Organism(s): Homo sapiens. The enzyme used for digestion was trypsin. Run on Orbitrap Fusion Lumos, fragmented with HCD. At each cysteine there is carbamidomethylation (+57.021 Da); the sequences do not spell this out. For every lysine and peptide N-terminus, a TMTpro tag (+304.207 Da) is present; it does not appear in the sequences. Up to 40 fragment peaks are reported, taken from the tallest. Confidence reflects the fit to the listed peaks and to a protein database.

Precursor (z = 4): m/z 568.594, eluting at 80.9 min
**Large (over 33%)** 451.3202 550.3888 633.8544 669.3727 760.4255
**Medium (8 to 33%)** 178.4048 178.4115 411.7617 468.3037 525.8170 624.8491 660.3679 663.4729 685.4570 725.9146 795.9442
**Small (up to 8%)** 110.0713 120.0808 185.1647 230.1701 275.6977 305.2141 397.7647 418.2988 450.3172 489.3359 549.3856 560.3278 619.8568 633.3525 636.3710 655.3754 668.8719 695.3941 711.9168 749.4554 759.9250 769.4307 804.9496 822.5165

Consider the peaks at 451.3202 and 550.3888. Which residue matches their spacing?
For a gap of 99.0686, the match is valine (V), with residue mass 99.0684.

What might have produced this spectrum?
IAPVHIDSEAISALVK
Probability correct: 99%

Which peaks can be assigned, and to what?
451.3202 (y1+ +K); 550.3888 (y2+ +V); 275.6977 (y2++); 663.4729 (y3+ +L); 418.2988 (b1+ +I); 489.3359 (b2+ +A); 685.4570 (b4+ +PV); 822.5165 (b5+ +H); 411.7617 (b5++); 468.3037 (b6++ +I); 525.8170 (b7++ +D); 633.8544 (b9++ +SE); 669.3727 (b10++ +A); 725.9146 (b11++ +I); 769.4307 (b12++ +S); 804.9496 (b13++ +A); 560.3278 (b8-H2O++); 624.8491 (b9-H2O++); 660.3679 (b10-H2O++); 760.4255 (b12-H2O++); 795.9442 (b13-H2O++); 110.0713 (imm. H); 305.2141 (whole tag)